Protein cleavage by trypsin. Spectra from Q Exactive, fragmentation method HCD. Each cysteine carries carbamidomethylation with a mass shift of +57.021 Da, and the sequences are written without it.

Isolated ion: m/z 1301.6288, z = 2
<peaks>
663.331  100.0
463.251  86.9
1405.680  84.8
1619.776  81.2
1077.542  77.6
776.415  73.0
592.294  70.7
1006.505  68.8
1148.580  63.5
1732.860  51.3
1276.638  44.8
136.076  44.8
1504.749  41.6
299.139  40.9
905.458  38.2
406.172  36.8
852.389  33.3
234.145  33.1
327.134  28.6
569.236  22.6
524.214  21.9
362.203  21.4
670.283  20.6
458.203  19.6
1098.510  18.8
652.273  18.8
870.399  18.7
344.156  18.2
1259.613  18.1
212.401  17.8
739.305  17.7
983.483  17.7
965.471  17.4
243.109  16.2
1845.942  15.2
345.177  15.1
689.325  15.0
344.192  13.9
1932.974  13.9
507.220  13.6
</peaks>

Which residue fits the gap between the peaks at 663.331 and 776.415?
The gap comes to 113.084. The residue that fits is leucine or isoleucine (L/I), residue mass 113.084.

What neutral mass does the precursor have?
Mass (neutral) 2601.243 Da, computed as (m/z − 1.00728) × 2.

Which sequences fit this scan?
YYGGQTSLLDVEQAATELAETQSK - high

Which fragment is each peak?
136.076	immonium Y
234.145	y2
243.109	internal GGQ
299.139	a2
327.134	b2
344.156	internal GGQT
344.192	y3-H2O
345.177	y3-NH3
362.203	y3
406.172	internal YGGQ
463.251	y4
569.236	b5
592.294	y5
652.273	b6-H2O
663.331	y6
670.283	b6
739.305	b7-H2O
776.415	y7
852.389	b8-H2O
870.399	b8
905.458	y8
965.471	b9-H2O
983.483	b9
1006.505	y9
1077.542	y10
1098.510	b10
1148.580	y11
1259.613	y12-NH3
1276.638	y12
1405.680	y13
1504.749	y14
1619.776	y15
1732.860	y16
1845.942	y17
1932.974	y18

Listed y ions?
y2, y3, y4, y5, y6, y7, y8, y9, y10, y11, y12, y13, y14, y15, y16, y17 and y18.

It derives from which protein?
Transporter (C3928_12940, A0A2S6EWA1), residues 209 to 232 (shared; other genes: 2).

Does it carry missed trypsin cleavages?
It has none.